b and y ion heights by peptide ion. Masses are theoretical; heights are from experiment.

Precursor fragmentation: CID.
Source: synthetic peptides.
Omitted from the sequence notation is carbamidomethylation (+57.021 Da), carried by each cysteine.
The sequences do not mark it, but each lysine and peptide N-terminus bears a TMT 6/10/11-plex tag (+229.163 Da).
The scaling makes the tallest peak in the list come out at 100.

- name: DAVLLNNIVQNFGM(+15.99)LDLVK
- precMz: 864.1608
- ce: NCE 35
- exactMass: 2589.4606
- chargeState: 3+
> 1627.901,2 b13
> 1570.879,11 b12
> 1508.834,2 y11
> 1423.811,10 b11
> 1409.766,5 y10
> 1309.768,19 b10
> 1281.707,12 y9
> 1181.709,34 b9
> 1167.665,11 y8
> 1123.643,2 y18²⁺
> 1088.124,1 y17²⁺
> 1082.641,24 b8
> 1038.590,2 y16²⁺
> 1020.596,36 y7
> 969.557,10 b7
> 963.575,5 y6
> 925.506,1 y14²⁺
> 855.514,13 b6
> 816.539,20 y5
> 811.463,5 y12²⁺
> 754.921,16 y11²⁺
> 741.471,17 b5
> 705.387,17 y10²⁺
> 703.455,44 y4
> 641.357,16 y9²⁺
> 628.387,18 b4
> 588.428,18 y3
> 584.336,6 y8²⁺
> 515.303,19 b3
> 510.802,2 y7²⁺
> 482.291,1 y6²⁺
> 475.344,43 y2
> 416.234,3 b2
> 376.276,100 y1
> 352.231,1 y4²⁺
> 345.197,3 b1

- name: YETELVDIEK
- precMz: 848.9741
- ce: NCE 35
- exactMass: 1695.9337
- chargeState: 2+
> 1321.672,6 b9
> 1304.715,5 y9
> 1192.630,8 b8
> 1175.672,9 y8
> 1079.546,51 b7
> 1074.624,8 y7
> 964.519,21 b6
> 945.582,16 y6
> 865.450,22 b5
> 832.498,32 y5
> 752.366,42 b4
> 733.429,38 y4
> 623.324,10 b3
> 618.402,100 y3
> 522.276,22 b2
> 505.318,18 y2
> 473.295,4 y6²⁺
> 393.234,13 b1
> 376.276,42 y1

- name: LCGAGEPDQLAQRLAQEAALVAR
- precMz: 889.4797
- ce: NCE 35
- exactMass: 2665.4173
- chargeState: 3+
> 1341.667,4 b11
> 1270.630,5 b10
> 1246.660,9 b22²⁺
> 1211.141,7 b21²⁺
> 1162.592,37 y22²⁺
> 1161.607,16 b20²⁺
> 1157.546,4 b9
> 1105.065,19 b19²⁺
> 1082.577,9 y21²⁺
> 1069.547,7 b18²⁺
> 1054.066,7 y20²⁺
> 1041.605,11 y10
> 1034.028,9 b17²⁺
> 1029.487,47 b8
> 1018.548,11 y19²⁺
> 990.037,4 y18²⁺
> 969.507,2 b16²⁺
> 928.521,11 y9
> 925.516,30 y17²⁺
> 914.460,5 b7
> 905.478,9 b15²⁺
> 876.989,4 y16²⁺
> 869.959,46 b14²⁺
> 857.484,56 y8
> 819.476,100 y15²⁺
> 817.408,49 b6
> 813.417,7 b13²⁺
> 729.425,5 y7
> 698.905,5 y13²⁺
> 688.365,5 b5
> 663.386,4 y12²⁺
> 631.344,7 b4
> 600.383,12 y6
> 560.306,5 b3
> 503.285,7 b2
> 464.764,2 y9²⁺
> 458.309,2 y4
> 345.224,2 y3
> 343.254,7 b1

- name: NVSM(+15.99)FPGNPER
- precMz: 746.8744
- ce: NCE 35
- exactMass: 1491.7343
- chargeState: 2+
> 1318.630,50 b10
> 1092.535,50 b8
> 1050.467,50 y9
> 824.417,100 b5
> 669.331,100 y6
> 443.282,50 b2
> 344.213,50 b1

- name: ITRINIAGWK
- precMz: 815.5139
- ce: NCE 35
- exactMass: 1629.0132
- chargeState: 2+
> 1287.773,12 y9
> 1254.752,54 b9
> 1068.673,15 b8
> 1030.625,27 y7
> 1011.651,42 b7
> 940.614,23 b6
> 917.541,38 y6
> 827.530,15 b5
> 803.498,46 y5
> 713.487,19 b4
> 690.414,46 y4
> 644.390,31 y9²⁺
> 627.880,23 b9²⁺
> 619.377,58 y3
> 600.403,38 b3
> 562.355,12 y2
> 506.329,15 b7²⁺
> 376.276,100 y1
> 343.254,31 b1

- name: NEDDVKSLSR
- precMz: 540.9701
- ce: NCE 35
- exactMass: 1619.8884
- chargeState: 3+
> 819.525,1 y5
> 802.378,2 b5
> 723.896,25 b9²⁺
> 703.310,41 b4
> 680.380,11 b8²⁺
> 639.349,4 y9²⁺
> 623.838,8 b7²⁺
> 588.283,24 b3
> 580.322,14 b6²⁺
> 574.827,6 y8²⁺
> 517.314,29 y7²⁺
> 473.256,6 b2
> 462.267,3 y4
> 459.800,100 y6²⁺
> 410.266,3 y5²⁺
> 375.235,1 y3
> 344.213,3 b1
> 175.119,4 y1

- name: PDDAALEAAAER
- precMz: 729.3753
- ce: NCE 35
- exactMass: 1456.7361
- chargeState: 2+
> 1283.632,39 b11
> 1154.589,16 b10
> 1131.528,5 y11
> 1083.552,100 b9
> 1016.501,56 y10
> 1012.515,9 b8
> 941.478,28 b7
> 901.474,94 y9
> 830.437,9 y8
> 812.435,13 b6
> 759.400,5 y7
> 699.351,24 b5
> 646.315,5 y6
> 628.314,7 b4
> 557.277,81 b3
> 517.273,30 y5
> 451.241,1 y9²⁺
> 446.236,3 y4
> 442.250,46 b2
> 375.199,57 y3
> 304.162,2 y2

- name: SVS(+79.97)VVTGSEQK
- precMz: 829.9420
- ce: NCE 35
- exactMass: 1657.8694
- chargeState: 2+
> 1076.615,1 y8
> 977.547,2 y7
> 878.478,2 y6
> 781.406,100 b5
> 777.430,1 y5

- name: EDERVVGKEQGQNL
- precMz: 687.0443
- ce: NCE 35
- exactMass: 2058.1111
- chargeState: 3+
> 1300.742,2 y10
> 1201.674,2 y9
> 1102.605,4 y8
> 964.516,2 b13²⁺
> 957.520,3 b6
> 907.494,4 b12²⁺
> 858.452,1 b5
> 850.960,5 y13²⁺
> 843.465,3 b11²⁺
> 814.954,2 b10²⁺
> 793.447,97 y12²⁺
> 750.925,8 b9²⁺
> 728.925,29 y11²⁺
> 603.282,6 b3
> 559.283,2 y5
> 479.264,2 b6²⁺
> 474.240,100 b2
> 359.213,8 b1